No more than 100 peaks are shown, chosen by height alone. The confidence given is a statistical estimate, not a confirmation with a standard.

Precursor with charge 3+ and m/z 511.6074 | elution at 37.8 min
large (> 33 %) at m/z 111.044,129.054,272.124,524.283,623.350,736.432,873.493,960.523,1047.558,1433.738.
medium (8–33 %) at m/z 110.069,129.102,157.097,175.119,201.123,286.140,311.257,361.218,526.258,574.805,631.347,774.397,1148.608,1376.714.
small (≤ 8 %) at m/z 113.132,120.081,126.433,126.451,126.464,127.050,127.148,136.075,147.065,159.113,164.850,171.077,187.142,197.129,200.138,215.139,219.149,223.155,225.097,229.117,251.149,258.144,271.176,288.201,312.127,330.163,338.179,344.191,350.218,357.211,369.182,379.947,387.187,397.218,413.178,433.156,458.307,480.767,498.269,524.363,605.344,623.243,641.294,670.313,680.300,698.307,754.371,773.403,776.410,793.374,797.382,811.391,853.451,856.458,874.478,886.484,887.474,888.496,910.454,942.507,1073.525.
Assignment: VGDLTSSHIVYSVR (prob. 99%)
PTMs: none
Chemical formula: C67H109N19O22
Theoretical neutral mass: 1531.7995 Da
Mass error: +0.6 ppm
Matched intensity: 72%
Protein match: PX domain-containing protein (SMACR_04449, A0A8S8ZUJ2)
Organism: Sordaria macrospora
Neutral mass: 1531.800 Da
Peaks accounted for:
y1	175.119
y3	361.218
y4	524.283
y5	623.350
y6	736.432
y7	873.493
y8	960.523
y8^2+	480.767
y9	1047.558
y10	1148.608
y10^2+	574.805
y11^2+	631.347
y12	1376.714
y13	1433.738
b2	157.097
b3	272.124
b8	797.382
b9	910.454
y3-NH3	344.191
y5-H2O	605.344
y8-H2O	942.507
a2	129.102
internal LT-CO	187.142
internal LT-H2O	197.129
internal DL-CO	201.123
internal LT	215.139
internal HI-CO	223.155
internal SH	225.097
internal DL	229.117
internal HI	251.149
internal GDL	286.140
internal SSH	312.127
internal SHI	338.179
internal HIV	350.218
internal GDLT	387.187
internal TSSH	413.178
Y immonium	136.075

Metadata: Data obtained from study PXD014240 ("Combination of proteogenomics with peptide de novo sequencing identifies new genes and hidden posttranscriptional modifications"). The biological material was derived from Sordaria macrospora. Conditions of this sample: strain: R19027 (wild type); genotype: wild type; genome: PRJNA391581; material: mycelium; time: 7 days; medium: BMM liquid medium; method: trypsin digestion, pH 8. Protease used: trypsin.